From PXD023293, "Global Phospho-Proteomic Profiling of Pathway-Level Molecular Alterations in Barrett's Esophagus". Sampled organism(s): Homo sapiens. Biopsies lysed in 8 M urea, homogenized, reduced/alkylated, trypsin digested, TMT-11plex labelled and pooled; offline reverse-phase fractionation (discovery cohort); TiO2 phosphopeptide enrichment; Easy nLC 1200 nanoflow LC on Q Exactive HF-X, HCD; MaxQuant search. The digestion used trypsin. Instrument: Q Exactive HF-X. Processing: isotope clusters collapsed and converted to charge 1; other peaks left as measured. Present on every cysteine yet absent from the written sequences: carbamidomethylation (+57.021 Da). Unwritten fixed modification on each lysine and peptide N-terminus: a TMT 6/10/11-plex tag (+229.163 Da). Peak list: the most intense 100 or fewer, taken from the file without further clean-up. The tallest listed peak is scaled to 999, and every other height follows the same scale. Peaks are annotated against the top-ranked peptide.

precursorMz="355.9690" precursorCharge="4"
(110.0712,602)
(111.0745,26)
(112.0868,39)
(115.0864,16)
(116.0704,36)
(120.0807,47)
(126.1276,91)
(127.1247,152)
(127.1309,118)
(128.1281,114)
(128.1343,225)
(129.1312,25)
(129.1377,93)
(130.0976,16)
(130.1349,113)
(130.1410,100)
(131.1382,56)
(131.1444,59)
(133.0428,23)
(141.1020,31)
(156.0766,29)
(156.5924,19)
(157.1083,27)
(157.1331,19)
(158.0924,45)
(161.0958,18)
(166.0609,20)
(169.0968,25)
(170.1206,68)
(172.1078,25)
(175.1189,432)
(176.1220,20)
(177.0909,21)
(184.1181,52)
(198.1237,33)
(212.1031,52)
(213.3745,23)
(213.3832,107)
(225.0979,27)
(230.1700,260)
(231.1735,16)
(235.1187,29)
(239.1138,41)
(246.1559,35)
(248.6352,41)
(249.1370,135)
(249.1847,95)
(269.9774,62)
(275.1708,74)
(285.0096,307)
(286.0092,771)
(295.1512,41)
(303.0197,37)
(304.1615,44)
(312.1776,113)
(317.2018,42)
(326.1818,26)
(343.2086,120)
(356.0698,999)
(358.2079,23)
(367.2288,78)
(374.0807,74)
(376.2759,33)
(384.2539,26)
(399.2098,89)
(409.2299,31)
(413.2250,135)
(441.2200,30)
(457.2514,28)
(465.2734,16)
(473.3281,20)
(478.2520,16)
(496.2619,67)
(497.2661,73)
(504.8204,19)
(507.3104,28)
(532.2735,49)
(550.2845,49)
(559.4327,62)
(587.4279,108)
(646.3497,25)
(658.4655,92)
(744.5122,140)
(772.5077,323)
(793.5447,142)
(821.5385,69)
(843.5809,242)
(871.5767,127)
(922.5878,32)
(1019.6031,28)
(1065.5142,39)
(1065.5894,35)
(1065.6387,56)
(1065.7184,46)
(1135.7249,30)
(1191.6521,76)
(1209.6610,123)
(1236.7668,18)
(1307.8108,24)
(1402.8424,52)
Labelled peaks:
175.12,y1 +R
312.18,y2 +H
156.59,y2(2+)
413.23,y3 +T
550.28,y4 +H
658.47,b2 +AK
772.51,b3 +N
871.58,b4 +V
504.82,b5(2+) +H
157.11,y1-H2O
158.09,y1-NH3
295.15,y2-NH3
532.27,y4-H2O
744.51,a3
843.58,a4
110.07,H immonium
112.09,R-NH3 immonium
230.17,cleaved tag
126.13,reporter
127.12,reporter
127.13,reporter
128.13,reporter
128.13,reporter
129.13,reporter
129.14,reporter
130.13,reporter
130.14,reporter
131.14,reporter
131.14,reporter
111.07,H immonium+i
176.12,y1+i
231.17,cleaved tag+i
Best candidate: AKNVHTHR
Reliability: very high
Precursor error: +0.3 ppm
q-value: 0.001
Protein's organism: Homo sapiens
Observed mass: 1419.847 Da
Residues whose order the peaks leave open: A1-K2